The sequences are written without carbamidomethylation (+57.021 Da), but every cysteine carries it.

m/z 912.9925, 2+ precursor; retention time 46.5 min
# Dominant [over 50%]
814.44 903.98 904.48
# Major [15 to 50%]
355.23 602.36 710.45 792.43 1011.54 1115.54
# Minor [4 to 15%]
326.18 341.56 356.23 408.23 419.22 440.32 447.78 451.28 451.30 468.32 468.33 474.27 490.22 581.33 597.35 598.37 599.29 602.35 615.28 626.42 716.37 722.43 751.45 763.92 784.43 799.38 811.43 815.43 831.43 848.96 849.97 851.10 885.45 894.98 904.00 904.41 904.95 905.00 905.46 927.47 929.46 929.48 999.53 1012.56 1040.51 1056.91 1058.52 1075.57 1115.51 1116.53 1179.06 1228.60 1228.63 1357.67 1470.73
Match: QLLIELGEDPDREGLK
Assignment confidence: almost certain
Other candidates: none close
Mods: none
Elemental formula: C79H133N21O28
Monoisotopic mass: 1823.9629 Da
Error: +4.1 ppm
Share of listed intensity explained: 61%
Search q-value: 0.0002
Organism: Candidatus Lokiarchaeum
Observed mass: 1823.970 Da
Interpreted peaks:
prec-NH3++ 904.48
y7 814.44
prec-H2O++ 903.98
b9 1011.54
y10 1115.54
y5 602.36
b6 710.45
b3 355.23
y14++ 792.43
y13 1470.73
b5 597.35
y12 1357.67
y8 929.46
b4 468.32
y11 1228.63
y9 1058.52
y15++ 848.96
b15-NH3++ 831.43
y9-H2O 1040.51
b4-NH3 451.28

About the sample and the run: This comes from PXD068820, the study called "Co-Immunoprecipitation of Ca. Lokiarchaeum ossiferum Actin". Derived from Candidatus Lokiarchaeum ossiferum. Experimental condition: material: formaldehyde-crosslinked cell lysate; treatment: anti-Lokiactin antibody pull-down; extract: immunoprecipitation, on-bead digest. Proteolysis was carried out with trypsin. Source instrument: timsTOF HT.